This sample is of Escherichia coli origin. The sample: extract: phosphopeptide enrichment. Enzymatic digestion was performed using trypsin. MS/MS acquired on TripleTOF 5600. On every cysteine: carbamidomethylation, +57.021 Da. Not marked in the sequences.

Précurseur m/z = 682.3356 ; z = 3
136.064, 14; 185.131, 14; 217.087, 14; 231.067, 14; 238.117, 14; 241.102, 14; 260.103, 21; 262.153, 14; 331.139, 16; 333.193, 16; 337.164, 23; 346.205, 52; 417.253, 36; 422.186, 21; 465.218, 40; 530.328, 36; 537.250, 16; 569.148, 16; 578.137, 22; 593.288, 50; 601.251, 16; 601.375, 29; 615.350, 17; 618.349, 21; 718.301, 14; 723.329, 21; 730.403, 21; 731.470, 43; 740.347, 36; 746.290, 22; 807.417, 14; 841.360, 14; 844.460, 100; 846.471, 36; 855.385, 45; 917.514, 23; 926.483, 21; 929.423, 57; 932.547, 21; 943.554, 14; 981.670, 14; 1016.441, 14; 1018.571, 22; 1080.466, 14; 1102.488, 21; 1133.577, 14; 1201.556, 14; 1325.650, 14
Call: AHQQQFDGW[Trp->Kynurenin]VNEALAAQK
Reliability: 85%
Next best: another sequence or form [15%]
Matched intensity: 49% | From protein: Glycine betaine/proline betaine-binding periplasmic protein (proX, P0AFM3) | Position in protein: 313-330 | Taxon: Escherichia coli | Stretches of unproven order: A1-Q3, A16-K18
Peak assignments:
internal AL	185.131
b3	337.164
y3	346.205
y4	417.253
b4	465.218
y5	530.328
b5	593.288
y6	601.375
b6-NH3	723.329
y7	730.403
b6	740.347
y8	844.460
b7	855.385
y9-NH3	926.483
b9	1102.488
y10	1133.577
b10	1201.556